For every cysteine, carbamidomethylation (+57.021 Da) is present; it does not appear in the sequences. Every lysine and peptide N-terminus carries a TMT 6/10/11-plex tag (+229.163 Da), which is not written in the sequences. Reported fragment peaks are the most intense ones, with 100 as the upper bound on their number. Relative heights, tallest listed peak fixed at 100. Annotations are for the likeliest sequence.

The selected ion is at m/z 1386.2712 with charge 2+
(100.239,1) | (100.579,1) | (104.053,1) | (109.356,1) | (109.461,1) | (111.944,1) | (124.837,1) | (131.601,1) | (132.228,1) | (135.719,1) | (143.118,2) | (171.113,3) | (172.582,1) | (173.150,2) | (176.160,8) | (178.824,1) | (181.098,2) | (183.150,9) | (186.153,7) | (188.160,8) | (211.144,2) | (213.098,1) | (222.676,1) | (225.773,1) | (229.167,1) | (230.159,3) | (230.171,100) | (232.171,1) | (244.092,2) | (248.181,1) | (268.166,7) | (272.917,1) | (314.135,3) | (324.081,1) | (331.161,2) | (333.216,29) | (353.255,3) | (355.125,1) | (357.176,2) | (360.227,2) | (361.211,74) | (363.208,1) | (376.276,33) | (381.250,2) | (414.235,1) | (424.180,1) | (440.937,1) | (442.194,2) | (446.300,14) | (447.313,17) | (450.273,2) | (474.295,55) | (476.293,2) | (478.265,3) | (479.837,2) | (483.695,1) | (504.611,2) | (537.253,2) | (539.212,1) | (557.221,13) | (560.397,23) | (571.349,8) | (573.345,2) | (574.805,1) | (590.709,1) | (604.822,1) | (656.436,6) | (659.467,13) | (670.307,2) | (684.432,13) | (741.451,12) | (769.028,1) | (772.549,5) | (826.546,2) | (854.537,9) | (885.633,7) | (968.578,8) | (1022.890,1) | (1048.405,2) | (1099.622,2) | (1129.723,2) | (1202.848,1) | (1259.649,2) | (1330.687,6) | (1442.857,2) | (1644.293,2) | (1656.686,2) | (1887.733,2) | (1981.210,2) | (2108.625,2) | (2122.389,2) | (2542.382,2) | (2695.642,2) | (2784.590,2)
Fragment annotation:
imm M: 104.053
internal IG-28: 143.118
internal IG: 171.113
internal LP-28: 183.150
internal LP: 211.144
intact tag: 230.171
internal DQ: 244.092
internal PIG: 268.166
internal PTD: 314.135
a(1): 333.216
internal QDL: 357.176
b(1): 361.211
y(1): 376.276
internal LPIG: 381.250
internal PTDQ: 442.194
a(2): 446.300
y(2): 447.313
b(2): 474.295
internal PTDQD: 557.221
y(3): 560.397
b(3): 571.349
a(4): 656.436
y(4): 659.467
internal PTDQDL: 670.307
b(4): 684.432
b(5): 741.451
y(5): 772.549
a(6): 826.546
b(6): 854.537
y(6): 885.633
b(7): 968.578
b(8): 1099.622
b(9): 1259.649
b(10): 1330.687
Top hit: MLPIGLNMCAPTDQDLIVLAK [99%]
Modified residues: only the fixed ones
Precursor mass error: +2.8 ppm
Source protein: Ryanodine receptor 1 (Ryr1, E9PZQ0)
Protein positions: 3518-3538

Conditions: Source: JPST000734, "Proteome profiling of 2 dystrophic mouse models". organism=Mus musculus. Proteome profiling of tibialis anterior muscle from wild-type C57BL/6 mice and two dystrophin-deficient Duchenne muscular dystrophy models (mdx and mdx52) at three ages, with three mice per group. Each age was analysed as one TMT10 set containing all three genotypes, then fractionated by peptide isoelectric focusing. Conditions of this sample: strain: C57BL/6 background; material: tibialis anterior muscle; health: mixed: healthy and Duchenne muscular dystrophy models; time: 80 weeks of age; multiplexed genotypes: wild type, mdx, mdx52 (3 mice each); fraction: IEF fraction 31. The proteins underwent trypsin digestion. Acquisition: HCD on Q Exactive.